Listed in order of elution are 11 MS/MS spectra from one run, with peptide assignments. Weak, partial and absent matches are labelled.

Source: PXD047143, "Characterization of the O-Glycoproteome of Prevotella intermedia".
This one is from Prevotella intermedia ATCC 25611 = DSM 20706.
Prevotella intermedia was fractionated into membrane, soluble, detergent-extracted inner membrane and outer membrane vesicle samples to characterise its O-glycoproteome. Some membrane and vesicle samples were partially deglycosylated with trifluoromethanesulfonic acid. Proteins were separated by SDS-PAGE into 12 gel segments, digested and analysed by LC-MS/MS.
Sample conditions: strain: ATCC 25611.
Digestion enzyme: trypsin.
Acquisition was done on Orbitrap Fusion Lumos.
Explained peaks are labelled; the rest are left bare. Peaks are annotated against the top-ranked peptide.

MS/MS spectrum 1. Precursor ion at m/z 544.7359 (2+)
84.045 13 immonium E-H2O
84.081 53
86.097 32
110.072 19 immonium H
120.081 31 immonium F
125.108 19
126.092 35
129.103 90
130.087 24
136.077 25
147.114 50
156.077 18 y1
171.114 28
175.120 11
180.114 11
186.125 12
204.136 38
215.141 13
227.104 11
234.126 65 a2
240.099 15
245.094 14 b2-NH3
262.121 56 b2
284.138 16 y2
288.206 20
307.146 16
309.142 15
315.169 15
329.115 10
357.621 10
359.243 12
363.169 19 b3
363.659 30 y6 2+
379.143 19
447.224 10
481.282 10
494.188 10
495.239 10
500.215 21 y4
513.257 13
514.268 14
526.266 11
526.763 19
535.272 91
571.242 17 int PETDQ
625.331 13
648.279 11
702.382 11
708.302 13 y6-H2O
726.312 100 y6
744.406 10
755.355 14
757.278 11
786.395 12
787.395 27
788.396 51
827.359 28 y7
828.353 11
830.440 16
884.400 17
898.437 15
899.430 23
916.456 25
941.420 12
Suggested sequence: NFTPETDQH
Estimated confidence: fairly confident, 95%

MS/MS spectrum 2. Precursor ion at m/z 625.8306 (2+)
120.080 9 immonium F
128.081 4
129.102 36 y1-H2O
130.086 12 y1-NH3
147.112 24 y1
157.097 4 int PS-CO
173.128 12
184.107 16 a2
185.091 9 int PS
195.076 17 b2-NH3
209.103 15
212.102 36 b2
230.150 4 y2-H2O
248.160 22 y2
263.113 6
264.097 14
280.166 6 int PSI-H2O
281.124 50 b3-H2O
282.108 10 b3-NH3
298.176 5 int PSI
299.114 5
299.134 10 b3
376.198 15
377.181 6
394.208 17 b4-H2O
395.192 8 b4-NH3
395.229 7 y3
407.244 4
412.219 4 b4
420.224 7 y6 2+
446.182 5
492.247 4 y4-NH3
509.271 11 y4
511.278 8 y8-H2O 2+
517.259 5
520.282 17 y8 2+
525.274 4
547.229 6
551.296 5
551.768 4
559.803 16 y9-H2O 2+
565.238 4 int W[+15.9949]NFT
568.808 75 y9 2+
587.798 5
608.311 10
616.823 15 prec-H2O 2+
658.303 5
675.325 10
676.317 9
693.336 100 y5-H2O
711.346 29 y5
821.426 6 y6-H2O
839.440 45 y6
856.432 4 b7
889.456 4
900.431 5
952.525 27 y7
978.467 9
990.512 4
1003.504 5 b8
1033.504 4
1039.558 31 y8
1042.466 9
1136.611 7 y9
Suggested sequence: NPSIKW[+15.9949]NFTK
Estimated confidence: leaning, 75%

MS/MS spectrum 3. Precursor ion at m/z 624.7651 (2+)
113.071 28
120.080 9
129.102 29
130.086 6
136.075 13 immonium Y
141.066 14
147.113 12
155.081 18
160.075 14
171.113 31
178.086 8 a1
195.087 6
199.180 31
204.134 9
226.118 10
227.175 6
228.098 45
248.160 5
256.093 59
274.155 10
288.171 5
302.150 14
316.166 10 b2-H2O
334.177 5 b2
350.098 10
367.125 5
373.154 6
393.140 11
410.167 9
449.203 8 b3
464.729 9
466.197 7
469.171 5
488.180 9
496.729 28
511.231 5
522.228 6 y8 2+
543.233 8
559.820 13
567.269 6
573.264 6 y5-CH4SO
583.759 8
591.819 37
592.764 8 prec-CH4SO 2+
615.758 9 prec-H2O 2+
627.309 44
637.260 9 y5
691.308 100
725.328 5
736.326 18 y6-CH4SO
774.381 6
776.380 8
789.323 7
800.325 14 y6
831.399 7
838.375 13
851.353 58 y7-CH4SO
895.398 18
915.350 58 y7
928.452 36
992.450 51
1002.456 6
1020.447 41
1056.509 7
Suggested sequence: [+42.0106]-YKDYEEGM[+15.9949]R
Estimated confidence: doubtful, 35%

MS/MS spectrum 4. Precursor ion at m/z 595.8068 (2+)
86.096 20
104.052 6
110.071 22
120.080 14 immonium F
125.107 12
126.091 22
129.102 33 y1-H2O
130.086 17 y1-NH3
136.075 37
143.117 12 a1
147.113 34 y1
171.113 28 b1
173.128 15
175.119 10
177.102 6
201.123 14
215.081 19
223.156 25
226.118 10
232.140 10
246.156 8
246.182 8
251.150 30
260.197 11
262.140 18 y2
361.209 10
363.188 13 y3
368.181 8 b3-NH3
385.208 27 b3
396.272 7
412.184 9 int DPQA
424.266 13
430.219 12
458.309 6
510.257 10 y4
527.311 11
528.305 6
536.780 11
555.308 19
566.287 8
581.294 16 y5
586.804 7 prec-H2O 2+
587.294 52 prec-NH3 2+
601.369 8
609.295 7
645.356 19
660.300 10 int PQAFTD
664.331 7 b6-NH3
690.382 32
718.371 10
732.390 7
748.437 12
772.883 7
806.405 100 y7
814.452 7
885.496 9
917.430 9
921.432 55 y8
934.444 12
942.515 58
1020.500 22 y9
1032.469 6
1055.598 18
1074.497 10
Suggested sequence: [+42.0106]-KVDPQAFTDK
Estimated confidence: fairly confident, 90%

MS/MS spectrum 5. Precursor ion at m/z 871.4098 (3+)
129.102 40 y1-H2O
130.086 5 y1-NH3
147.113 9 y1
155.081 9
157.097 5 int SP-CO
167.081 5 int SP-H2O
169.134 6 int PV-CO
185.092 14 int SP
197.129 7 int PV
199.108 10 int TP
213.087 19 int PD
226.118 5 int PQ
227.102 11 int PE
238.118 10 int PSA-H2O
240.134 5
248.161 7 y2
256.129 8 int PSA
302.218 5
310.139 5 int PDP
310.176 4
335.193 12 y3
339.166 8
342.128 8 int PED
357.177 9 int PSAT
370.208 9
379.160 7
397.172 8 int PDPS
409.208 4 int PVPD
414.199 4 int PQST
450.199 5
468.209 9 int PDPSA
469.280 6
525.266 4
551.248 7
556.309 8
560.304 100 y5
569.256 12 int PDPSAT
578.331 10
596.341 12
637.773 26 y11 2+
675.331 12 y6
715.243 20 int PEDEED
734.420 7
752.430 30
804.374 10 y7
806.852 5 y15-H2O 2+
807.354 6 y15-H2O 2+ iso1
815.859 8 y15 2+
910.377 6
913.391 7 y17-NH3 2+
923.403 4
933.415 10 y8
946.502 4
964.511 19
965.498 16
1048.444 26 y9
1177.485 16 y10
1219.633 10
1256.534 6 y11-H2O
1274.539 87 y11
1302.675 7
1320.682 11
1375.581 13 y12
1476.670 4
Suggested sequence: VKC[+57.0215]VSPVPDPSATPEDEEDPQSTK
Estimated confidence: confident, 99%

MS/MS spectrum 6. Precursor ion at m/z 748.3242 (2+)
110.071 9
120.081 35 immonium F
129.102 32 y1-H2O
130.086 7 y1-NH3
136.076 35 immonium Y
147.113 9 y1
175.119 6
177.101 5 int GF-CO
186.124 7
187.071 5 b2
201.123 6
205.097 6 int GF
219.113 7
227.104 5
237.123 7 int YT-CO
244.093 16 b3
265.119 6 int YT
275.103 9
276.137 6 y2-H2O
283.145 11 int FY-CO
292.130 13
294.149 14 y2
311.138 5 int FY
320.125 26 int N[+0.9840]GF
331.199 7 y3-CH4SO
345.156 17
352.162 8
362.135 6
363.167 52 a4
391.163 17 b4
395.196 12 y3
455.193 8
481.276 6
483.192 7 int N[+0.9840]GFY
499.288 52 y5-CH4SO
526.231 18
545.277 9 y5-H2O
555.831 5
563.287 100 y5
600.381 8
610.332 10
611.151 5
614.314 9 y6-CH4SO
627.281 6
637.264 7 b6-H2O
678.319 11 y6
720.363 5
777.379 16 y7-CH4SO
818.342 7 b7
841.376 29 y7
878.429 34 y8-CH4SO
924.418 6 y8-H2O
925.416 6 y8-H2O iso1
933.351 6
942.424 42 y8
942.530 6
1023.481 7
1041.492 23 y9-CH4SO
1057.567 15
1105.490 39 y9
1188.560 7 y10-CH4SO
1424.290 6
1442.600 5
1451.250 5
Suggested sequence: AN[+0.9840]GFYTYDPATM[+15.9949]K
Estimated confidence: confident, 98%

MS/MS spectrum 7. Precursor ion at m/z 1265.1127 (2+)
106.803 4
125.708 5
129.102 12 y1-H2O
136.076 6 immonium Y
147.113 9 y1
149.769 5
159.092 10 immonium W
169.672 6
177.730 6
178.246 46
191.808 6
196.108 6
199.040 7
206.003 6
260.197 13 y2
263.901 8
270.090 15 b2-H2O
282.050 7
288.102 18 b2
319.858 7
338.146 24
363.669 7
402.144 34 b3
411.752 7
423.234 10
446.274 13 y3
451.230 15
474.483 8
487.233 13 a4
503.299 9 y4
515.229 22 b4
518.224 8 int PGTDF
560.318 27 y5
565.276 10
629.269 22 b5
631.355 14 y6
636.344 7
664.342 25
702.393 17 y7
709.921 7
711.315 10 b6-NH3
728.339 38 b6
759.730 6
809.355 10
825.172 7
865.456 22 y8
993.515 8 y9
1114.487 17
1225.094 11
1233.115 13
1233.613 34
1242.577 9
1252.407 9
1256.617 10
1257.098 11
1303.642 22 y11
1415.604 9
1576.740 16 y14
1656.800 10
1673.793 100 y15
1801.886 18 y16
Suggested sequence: [+42.0106]-NMNLNVKPGTDFYQYAAGGWLK
Estimated confidence: fairly confident, 90%

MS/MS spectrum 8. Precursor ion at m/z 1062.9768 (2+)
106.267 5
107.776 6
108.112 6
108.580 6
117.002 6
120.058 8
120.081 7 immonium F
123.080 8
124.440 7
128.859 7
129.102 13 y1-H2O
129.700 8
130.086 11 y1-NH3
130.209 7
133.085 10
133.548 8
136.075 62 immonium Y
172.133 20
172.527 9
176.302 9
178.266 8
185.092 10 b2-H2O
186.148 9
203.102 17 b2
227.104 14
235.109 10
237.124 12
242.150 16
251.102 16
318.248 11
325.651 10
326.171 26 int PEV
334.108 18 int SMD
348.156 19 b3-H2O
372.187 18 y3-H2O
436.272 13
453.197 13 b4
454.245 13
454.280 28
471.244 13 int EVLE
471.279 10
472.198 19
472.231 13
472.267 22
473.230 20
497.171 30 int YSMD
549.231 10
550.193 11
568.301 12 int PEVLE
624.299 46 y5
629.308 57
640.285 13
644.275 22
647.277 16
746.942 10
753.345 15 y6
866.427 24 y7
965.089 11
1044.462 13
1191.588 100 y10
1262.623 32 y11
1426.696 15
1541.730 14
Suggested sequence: TTYSMDYAPEVLESFENK as its M+1 isotope
Estimated confidence: fairly confident, 90%

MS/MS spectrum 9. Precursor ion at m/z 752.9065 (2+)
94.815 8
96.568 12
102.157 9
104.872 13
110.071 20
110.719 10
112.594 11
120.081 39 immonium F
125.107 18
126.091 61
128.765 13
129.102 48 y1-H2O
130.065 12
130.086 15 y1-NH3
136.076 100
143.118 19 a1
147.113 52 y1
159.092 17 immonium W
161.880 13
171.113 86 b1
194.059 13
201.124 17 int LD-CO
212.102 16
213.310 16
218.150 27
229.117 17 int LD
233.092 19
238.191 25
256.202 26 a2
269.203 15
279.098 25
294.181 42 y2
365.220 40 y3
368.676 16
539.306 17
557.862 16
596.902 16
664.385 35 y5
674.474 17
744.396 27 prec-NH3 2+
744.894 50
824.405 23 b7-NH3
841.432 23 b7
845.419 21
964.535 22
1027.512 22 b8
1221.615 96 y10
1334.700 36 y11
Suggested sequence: [+42.0106]-KIEEALDWIAFK
Estimated confidence: fairly confident, 90%

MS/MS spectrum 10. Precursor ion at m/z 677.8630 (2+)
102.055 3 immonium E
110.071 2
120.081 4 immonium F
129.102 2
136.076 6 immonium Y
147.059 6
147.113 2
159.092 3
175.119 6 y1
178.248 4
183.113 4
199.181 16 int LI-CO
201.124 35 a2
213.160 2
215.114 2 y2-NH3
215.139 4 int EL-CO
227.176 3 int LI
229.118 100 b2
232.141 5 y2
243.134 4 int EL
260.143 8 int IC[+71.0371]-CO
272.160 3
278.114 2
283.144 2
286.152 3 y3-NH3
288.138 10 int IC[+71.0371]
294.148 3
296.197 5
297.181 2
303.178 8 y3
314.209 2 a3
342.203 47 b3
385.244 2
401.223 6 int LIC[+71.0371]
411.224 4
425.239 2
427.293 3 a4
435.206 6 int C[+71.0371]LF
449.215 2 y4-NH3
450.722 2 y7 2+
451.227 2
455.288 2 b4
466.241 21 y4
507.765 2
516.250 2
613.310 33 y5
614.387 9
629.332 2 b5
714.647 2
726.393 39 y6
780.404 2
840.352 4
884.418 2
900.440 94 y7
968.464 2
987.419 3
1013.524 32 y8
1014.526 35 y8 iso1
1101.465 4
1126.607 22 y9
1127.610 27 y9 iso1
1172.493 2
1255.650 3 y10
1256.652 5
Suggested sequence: VELIC[+71.0371]LFYAGR
Estimated confidence: fairly confident, 90%

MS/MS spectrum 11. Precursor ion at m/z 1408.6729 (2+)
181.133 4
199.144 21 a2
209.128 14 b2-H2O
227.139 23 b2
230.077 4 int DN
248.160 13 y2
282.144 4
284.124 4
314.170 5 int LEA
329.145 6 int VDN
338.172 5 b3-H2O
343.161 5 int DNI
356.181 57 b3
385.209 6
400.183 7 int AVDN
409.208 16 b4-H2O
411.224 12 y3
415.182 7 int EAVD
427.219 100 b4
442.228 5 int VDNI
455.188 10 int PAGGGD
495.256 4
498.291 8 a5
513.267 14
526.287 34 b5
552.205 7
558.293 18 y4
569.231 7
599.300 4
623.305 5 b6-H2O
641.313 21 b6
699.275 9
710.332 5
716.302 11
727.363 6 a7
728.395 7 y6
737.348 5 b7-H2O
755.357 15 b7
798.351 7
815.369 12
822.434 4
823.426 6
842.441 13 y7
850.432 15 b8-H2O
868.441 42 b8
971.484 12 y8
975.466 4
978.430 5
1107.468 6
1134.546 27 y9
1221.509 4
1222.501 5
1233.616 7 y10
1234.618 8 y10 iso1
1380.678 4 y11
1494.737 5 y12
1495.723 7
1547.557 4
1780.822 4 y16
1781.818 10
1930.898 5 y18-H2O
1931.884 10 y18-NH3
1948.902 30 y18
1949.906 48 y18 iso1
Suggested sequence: [+42.0106]-ALEAVDNIPAGGGDNFVYENGIFYTK
Estimated confidence: fairly confident, 90%